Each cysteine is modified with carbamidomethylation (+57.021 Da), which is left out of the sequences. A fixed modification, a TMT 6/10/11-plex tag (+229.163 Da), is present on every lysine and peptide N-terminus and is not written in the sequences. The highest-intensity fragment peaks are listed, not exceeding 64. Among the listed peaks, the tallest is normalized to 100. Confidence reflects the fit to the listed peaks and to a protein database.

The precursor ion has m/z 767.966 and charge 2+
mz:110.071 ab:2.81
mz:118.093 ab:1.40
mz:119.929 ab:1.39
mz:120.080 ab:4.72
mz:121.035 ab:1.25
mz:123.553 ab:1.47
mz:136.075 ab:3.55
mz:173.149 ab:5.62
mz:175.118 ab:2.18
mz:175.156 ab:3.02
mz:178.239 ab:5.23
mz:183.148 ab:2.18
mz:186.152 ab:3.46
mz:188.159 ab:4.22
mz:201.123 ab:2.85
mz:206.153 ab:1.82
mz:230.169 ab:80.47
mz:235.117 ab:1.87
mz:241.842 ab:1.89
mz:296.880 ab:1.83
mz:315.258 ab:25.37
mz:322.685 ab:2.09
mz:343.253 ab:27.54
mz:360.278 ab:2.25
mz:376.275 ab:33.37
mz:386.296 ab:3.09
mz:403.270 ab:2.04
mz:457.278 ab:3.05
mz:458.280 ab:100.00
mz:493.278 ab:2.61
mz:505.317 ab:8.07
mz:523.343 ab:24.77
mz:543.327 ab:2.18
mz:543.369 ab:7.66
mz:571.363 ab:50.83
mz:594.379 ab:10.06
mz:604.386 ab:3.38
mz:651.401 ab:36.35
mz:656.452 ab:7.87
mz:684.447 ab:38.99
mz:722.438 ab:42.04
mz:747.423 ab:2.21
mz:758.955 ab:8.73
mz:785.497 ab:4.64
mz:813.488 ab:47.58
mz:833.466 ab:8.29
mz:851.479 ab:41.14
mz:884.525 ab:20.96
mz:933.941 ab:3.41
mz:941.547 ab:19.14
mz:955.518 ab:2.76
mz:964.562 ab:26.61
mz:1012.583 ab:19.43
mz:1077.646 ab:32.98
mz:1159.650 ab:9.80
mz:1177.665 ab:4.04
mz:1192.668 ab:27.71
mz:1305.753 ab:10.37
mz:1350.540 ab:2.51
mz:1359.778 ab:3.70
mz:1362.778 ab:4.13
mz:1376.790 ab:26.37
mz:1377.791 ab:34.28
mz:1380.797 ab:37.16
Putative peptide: IDLIEAGAFK
Assignment confidence: secure, 99%
Other contenders: none found
Modifications: only the fixed ones; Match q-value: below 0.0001; Order not shown by the fragments: none
Fragment annotation:
  120.080 imm(F)
  230.169 cleaved tag
  315.258 a1
  343.253 b1
  376.275 y1
  458.280 b2
  523.343 y2
  543.369 a3
  571.363 b3
  594.379 y3
  651.401 y4
  656.452 a4
  684.447 b4
  722.438 y5
  758.955 p-H2O++
  785.497 a5
  813.488 b5
  833.466 y6-H2O
  851.479 y6
  884.525 b6
  941.547 b7
  964.562 y7
  1012.583 b8
  1077.646 y8
  1159.650 b9
  1192.668 y9

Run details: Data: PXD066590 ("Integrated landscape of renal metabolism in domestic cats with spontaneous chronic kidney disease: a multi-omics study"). The sample comes from Felis catus. Sample details: material: kidney cortex. Protein digestion was performed with trypsin. Instrument | Orbitrap Fusion Lumos.